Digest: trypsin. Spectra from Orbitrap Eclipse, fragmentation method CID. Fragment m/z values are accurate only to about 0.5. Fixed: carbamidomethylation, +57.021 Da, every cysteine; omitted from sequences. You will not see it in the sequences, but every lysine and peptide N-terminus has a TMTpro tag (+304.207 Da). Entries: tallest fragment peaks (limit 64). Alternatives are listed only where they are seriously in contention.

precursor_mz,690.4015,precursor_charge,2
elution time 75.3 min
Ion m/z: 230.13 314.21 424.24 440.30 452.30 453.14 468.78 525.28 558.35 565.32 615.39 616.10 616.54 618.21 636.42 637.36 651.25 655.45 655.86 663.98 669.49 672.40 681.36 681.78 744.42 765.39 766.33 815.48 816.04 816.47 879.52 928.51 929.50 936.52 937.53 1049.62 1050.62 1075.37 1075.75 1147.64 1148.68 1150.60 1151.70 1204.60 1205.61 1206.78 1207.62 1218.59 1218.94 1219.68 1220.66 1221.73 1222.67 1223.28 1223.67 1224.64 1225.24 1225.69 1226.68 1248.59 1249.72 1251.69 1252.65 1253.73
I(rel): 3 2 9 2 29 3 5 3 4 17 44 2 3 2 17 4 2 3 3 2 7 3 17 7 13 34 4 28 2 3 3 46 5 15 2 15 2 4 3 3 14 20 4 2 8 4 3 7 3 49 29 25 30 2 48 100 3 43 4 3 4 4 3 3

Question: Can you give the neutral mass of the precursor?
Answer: Applying (m/z − 1.00728) × 2 yields 1378.788 Da.

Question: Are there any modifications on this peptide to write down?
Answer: No modification to report.

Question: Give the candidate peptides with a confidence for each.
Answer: FLAEGGGLVGR [99%]

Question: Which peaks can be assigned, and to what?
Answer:
928.51 → y10+
615.39 → y7+
765.39 → b4+
452.30 → b1+
815.48 → y9+
565.32 → b2+
636.42 → b3+
681.36 → precursor-H2O++
1049.62 → b8+
936.52 → b7+
1148.68 → b9+
744.42 → y8+
424.24 → a1+
1205.61 → b10+
929.50 → y10+ M+1
766.33 → b4+ M+1
637.36 → b3+ M+1
1206.78 → b10+ M+1
558.35 → y6+
879.52 → b6+
453.14 → b1+ M+1
937.53 → b7+ M+1
314.21 → y3-NH3+
1050.62 → b8+ M+1